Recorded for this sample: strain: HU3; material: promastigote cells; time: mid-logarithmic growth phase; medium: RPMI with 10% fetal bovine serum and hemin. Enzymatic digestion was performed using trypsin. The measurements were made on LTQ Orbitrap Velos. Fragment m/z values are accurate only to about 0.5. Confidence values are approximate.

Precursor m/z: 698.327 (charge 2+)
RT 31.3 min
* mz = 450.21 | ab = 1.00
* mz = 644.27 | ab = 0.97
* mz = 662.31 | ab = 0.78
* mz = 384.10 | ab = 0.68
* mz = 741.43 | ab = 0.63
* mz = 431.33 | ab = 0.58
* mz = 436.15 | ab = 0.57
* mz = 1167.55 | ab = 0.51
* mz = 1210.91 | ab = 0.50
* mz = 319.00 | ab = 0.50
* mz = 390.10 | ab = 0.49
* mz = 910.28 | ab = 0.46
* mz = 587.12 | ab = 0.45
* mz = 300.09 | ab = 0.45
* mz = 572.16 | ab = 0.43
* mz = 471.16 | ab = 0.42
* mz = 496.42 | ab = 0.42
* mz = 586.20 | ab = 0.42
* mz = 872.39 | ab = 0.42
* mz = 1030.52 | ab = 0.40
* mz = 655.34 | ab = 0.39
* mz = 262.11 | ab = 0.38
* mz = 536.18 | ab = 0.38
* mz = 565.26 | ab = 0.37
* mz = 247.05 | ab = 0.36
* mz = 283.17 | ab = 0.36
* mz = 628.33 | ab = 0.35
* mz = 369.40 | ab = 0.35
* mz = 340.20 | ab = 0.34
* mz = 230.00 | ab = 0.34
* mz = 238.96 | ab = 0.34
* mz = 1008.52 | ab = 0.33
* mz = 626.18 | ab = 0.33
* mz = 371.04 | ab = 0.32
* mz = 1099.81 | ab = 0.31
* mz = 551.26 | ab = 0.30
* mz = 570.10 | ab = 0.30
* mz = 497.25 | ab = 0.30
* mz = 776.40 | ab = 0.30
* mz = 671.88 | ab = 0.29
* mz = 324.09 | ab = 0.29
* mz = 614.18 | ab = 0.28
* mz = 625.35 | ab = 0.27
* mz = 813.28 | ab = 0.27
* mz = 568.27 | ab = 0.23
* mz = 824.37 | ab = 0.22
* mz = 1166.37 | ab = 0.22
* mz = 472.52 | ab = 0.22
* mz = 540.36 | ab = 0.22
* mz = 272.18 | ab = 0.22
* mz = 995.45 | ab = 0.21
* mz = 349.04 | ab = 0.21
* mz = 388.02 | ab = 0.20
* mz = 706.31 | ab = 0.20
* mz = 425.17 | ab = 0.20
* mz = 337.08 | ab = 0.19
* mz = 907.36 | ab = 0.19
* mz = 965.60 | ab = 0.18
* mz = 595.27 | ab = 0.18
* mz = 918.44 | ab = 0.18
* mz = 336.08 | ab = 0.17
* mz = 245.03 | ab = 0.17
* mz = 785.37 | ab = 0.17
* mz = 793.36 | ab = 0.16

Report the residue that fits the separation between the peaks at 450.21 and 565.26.
The spacing of 115.05 matches aspartate (D), whose residue mass is 115.03.

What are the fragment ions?
450.21 y4, 471.16 b5-H2O, 262.11 y2, 565.26 y5, 283.17 b3-H2O, 340.20 y6²⁺, 230.00 b2, 1008.52 y9, 625.35 y12-H2O²⁺, 813.28 b8-H2O, 1166.37 y11, 349.04 y3, 388.02 b4, 907.36 y8, 918.44 a9, 245.03 y2-NH3

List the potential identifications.
* QTASTDLNDTSSR (99%)

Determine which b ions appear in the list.
b2 and b4.

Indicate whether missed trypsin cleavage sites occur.
Count: 0.

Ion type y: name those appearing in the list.
y2, y3, y4, y5, y6, y8, y9 and y11.

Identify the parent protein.
OSM3-like kinesin, putative (LDBPK_320710, E9BNH5), residues 200 to 212; the same sequence is also encoded elsewhere (other genes: 3).